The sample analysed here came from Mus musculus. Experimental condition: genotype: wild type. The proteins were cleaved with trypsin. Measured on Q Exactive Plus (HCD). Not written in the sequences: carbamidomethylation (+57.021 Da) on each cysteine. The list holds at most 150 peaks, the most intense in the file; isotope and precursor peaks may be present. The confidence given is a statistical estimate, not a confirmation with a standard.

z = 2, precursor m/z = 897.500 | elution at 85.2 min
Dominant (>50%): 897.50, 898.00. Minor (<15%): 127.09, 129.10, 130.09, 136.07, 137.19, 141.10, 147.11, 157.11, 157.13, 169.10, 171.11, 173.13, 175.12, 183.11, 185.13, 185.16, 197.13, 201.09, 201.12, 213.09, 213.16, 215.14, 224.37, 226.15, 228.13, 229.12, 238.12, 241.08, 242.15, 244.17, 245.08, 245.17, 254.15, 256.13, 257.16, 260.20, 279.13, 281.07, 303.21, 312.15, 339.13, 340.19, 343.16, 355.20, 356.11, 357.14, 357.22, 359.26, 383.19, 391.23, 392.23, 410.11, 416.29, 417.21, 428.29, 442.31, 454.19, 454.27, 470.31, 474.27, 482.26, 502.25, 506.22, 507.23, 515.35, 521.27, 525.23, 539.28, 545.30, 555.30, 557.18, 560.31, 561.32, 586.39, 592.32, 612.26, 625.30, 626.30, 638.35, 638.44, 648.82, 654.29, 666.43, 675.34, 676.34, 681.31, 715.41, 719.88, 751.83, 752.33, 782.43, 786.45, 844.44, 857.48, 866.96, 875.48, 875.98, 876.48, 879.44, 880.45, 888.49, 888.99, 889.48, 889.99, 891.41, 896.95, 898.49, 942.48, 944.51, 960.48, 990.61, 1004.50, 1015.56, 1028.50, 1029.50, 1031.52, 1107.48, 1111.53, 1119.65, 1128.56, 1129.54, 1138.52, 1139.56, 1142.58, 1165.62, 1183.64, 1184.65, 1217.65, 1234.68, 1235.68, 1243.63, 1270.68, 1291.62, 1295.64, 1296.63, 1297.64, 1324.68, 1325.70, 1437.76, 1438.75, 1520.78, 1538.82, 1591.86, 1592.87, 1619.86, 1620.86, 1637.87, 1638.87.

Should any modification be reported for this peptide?
None to report.

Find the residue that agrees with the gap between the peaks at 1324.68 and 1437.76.
Spacing 113.08 -> leucine or isoleucine (L/I), residue mass 113.08.

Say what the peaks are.
175.12 → y1
560.31 → y5
675.34 → y6
960.48 → y9
1031.52 → y10
1128.56 → y11
1324.68 → y13
1437.76 → y14
1538.82 → y15
1637.87 → y16
357.22 → b3
470.31 → b4
666.43 → b6
990.61 → b10
1119.65 → b11
1234.68 → b12
1520.78 → b15
1619.86 → b16
157.11 → y1-H2O
257.16 → y2-NH3
942.48 → y9-H2O
1111.53 → y11-NH3
340.19 → b3-NH3
1217.65 → b12-NH3
442.31 → a4
638.44 → a6
888.49 → precursor-H2O(2+)
888.99 → precursor-NH3(2+)
897.50 → precursor(2+)
228.13 → AGV internal
561.32 → y5 13C
676.34 → y6 13C
889.48 → precursor-NH3(2+) 13C
889.99 → precursor-NH3(2+) 13C2
898.00 → precursor(2+) 13C
898.49 → precursor(2+) 13C2
1235.68 → b12 13C
1620.86 → b16 13C
1638.87 → y16 13C

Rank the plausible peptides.
RVTIPVPAGVEDGQTVR (99%)

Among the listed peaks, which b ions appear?
b3, b4, b6, b10, b11, b12, b15 and b16.

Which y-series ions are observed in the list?
y1, y5, y6, y9, y10, y11, y13, y14, y15 and y16.

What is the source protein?
DnaJ homolog subfamily A member 3, mitochondrial (Dnaja3, Q99M87), residues 303 to 319.